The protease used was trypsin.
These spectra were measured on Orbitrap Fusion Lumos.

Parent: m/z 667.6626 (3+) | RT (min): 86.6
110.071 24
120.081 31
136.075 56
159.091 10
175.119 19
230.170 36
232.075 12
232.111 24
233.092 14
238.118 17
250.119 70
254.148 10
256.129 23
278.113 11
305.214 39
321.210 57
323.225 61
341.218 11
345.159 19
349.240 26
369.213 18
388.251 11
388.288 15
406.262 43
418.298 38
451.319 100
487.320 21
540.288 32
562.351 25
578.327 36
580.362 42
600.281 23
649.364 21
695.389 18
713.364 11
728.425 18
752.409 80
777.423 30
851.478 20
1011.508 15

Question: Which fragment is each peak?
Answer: y(1) +K[TMTpro] = 451.32; y(2) +E = 580.36; y(3) +D = 695.39; y(4) +G = 752.41; y(5) +V = 851.48; y(6) +C[Carbamidomethyl] = 1011.51; b(2) +NY = 278.11; y(2)-H2O = 562.35; a(2) = 250.12; PSA-H2O internal = 238.12; PSA internal = 256.13; ALC[Carbamidomethyl] internal = 345.16; PSAL internal = 369.21; PSALC[Carbamidomethyl]A internal = 600.28; Imm-Y = 136.08; tag ion = 305.21

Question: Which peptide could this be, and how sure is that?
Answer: NYPSALC[Carbamidomethyl]ALC[Carbamidomethyl]VGDEK[TMTpro]
Match confidence: 0.99

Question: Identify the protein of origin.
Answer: Melanotransferrin (Meltf, Q9R0R1), residues 526 to 540.

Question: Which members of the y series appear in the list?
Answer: y1, y2, y3, y4, y5 and y6.